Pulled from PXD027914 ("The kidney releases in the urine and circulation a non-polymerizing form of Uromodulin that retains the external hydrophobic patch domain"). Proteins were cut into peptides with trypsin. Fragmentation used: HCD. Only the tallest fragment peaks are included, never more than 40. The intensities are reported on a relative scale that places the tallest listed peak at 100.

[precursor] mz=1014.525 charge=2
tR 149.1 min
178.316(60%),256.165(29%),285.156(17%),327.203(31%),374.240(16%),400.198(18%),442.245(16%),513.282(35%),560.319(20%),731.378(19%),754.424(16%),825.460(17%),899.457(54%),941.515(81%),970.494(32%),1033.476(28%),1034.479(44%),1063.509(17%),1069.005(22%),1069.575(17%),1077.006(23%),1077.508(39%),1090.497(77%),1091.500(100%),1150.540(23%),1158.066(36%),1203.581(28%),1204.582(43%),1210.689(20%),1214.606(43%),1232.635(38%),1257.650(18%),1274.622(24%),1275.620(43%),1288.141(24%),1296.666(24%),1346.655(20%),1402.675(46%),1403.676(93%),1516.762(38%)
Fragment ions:
- 374.240: y3 +VQK
- 560.319: y4 +W
- 1033.476: y8
- 1090.497: y9 +G
- 1203.581: y10 +L
- 1274.622: y11 +A
- 1402.675: y13 +GA
- 256.165: b3 +AIA
- 327.203: b4 +A
- 513.282: b5 +W
- 754.424: b8 +LGA
- 825.460: b9 +A
- 970.494: y18-17(2+)
- 442.245: IAAW internal
- 1091.500: y9 isotope
Sequence: AIAAWLGAALGPC[+57.0215]TDWVQK (0.99)
Elemental formula: C93H142N24O25S
Calculated mass: 2027.0299 Da
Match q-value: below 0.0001
Order not fixed by the main ion series: A1-A3, G7-A8, P12-D15, V17-K19
Further peaks fit a co-eluting peptide: FAAHSAVVDMQHLNSLTEANPLVM[+15.9949]SFYQPLGQVSGQR, charge 4, m/z 1015.50; its peaks: y7 731.378, y9 941.515, y10 1069.575, y11 1232.635